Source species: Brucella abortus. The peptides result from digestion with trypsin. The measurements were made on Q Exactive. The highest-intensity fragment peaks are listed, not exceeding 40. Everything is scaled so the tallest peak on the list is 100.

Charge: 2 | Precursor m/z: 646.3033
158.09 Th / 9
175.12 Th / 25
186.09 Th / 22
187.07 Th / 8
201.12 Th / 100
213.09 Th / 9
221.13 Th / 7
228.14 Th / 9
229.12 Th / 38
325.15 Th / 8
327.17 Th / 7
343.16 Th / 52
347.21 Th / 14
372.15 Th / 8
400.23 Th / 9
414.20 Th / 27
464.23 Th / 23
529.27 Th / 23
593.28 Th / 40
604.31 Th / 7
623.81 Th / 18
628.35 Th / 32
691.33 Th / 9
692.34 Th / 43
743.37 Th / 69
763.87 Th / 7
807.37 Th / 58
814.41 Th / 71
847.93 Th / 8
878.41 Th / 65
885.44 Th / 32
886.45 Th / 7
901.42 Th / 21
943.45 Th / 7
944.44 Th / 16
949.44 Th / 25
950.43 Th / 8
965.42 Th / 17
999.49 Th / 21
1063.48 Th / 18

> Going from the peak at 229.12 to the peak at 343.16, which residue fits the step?
Subtraction gives 114.04, which matches the residue mass of asparagine (N) (114.04).

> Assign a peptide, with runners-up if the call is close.
1. DLNAADVEAAM[+15.9949]R: 0.99

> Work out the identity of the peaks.
175.12: y_1
464.23: y_4
593.28: y_5
692.34: y_6
807.37: y_7
878.41: y_8
949.44: y_9
1063.48: y_10
229.12: b_2
343.16: b_3
414.20: b_4
158.09: y_1-NH3
400.23: y_4-CH4SO
529.27: y_5-CH4SO
628.35: y_6-CH4SO
743.37: y_7-CH4SO
814.41: y_8-CH4SO
999.49: y_10-CH4SO
325.15: b_3-H2O
201.12: a_2
186.09: internal-NA
187.07: internal-AD
228.14: internal-LN
372.15: internal-NAAD

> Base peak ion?
At m/z 201.12 the ion is a_2, which denotes the first 2 residues (DL), charge 1+, minus CO.